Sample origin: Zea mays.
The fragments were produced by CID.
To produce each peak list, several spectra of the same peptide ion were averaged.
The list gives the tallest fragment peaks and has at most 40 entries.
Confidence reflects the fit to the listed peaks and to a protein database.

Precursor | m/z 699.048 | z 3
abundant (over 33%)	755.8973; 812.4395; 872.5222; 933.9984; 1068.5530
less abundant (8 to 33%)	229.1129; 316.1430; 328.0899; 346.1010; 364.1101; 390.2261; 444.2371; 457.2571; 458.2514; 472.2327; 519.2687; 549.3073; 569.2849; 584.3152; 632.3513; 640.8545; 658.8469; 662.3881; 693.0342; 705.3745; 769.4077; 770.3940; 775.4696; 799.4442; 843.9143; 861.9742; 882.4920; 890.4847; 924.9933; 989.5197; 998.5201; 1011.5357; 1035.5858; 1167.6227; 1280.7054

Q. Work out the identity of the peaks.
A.
390.2261	y4
519.2687	y5 +E
632.3513	y6 +L
769.4077	y7 +H
882.4920	y8 +L
1011.5357	y9 +E
1068.5530	y10 +G
1167.6227	y11 +V
584.3152	y11++
1280.7054	y12 +L
640.8545	y12++
705.3745	y13++ +E
755.8973	y14++ +T
812.4395	y15++ +I
861.9742	y16++ +V
890.4847	y17++ +G
933.9984	y18++ +S
998.5201	y19++ +E
229.1129	b2 +VE
316.1430	b3 +S
472.2327	b5 +GV
924.9933	y18-H2O++
989.5197	y19-H2O++
444.2371	a5
693.0342	precursor-H2O+++
457.2571	int(ITEL)

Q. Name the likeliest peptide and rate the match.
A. VESGVITELVGELHLEGSVK
Probability: 99%
Other contenders: none

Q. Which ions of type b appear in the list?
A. b2, b3 and b5.

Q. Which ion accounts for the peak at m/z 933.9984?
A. The ion y18++ accounts for m/z 933.9984: the last 18 residues (SGVITELVGELHLEGSVK), charge 2+.